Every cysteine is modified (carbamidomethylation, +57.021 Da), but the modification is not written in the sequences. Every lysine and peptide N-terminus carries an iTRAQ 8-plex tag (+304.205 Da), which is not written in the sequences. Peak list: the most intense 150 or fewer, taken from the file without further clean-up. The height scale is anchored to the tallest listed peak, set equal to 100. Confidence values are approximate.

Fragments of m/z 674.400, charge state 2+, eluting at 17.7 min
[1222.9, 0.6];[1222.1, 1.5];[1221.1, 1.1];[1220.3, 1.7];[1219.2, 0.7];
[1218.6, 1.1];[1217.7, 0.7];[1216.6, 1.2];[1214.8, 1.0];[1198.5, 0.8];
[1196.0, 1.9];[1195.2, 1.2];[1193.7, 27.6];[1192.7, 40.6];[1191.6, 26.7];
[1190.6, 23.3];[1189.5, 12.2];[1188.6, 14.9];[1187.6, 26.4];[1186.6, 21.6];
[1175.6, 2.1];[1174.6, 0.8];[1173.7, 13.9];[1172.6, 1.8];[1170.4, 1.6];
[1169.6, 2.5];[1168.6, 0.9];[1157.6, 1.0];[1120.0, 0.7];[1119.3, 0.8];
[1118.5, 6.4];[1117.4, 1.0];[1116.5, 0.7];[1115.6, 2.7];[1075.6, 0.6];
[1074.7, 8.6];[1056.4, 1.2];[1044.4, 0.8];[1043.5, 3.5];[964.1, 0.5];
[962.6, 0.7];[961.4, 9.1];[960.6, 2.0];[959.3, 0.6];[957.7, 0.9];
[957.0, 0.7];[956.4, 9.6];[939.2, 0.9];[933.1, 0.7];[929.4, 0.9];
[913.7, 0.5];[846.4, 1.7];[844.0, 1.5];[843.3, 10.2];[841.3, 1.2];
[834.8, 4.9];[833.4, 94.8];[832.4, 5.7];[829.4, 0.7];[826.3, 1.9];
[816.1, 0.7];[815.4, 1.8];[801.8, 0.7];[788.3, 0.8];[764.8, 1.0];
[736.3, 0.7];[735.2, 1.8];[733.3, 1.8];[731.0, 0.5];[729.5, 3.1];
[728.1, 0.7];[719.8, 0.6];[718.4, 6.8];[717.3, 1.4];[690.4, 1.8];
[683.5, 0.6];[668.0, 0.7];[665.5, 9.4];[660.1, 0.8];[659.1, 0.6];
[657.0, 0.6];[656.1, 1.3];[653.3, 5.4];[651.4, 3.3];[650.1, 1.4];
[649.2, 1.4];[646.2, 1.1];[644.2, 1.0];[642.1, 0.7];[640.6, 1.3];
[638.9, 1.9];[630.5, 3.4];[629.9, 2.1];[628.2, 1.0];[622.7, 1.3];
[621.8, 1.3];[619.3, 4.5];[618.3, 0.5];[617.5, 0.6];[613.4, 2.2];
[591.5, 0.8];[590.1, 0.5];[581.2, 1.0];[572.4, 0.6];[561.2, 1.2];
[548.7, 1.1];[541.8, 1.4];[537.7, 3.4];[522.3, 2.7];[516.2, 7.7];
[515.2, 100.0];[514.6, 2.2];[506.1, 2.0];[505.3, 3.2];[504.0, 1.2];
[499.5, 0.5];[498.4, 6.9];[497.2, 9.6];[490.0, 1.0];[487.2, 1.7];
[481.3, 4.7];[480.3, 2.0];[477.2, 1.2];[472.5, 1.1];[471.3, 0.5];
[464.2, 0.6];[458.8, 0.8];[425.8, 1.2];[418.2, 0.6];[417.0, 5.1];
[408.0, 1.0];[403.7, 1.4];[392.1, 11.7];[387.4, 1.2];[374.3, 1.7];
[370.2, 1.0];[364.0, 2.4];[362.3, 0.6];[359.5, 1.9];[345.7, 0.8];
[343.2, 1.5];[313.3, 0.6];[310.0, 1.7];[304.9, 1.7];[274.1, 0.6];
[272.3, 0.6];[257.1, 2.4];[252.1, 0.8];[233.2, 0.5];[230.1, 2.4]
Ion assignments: 257.1 y2-NH3; 392.1 b1; 497.2 y4-H2O; 505.3 b2; 515.2 y4; 516.2 y4 isotope; 613.4 y5-NH3; 619.3 b3; 665.5 prec-H2O++; 718.4 b4; 729.5 y6; 833.4 b5; 843.3 y7; 956.4 y8; 961.4 b6; 962.6 b6 isotope; 1074.7 b7; 1075.6 b7 isotope; 1173.7 b8; 1174.6 b8 isotope
Potential peptides:
1. SINVDQIVR | 0.99
Modified residues: only the fixed ones
Chemical formula: C51[13C]7H102N17[15N]O18
Monoisotopic mass: 1346.7825 Da
Explained intensity: 45%
Precursor neutral mass: 1346.785 Da
Order not shown by the fragments: none

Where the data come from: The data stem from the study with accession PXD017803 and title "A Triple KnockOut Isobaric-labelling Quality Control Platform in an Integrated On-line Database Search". The sample analysed here came from Saccharomyces cerevisiae. The study presents a quality control platform for isobaric-tag (TMTpro) quantification built on a Triple Knock-Out yeast digest standard, in which knockout channels reveal ratio compression from ion interference. Labelled standard digests are acquired with different acquisition methods to compare interference and instrument performance. Peptides were generated by digestion with trypsin. Acquired with CID fragmentation. Expect fragment mass errors of up to 0.5 m/z.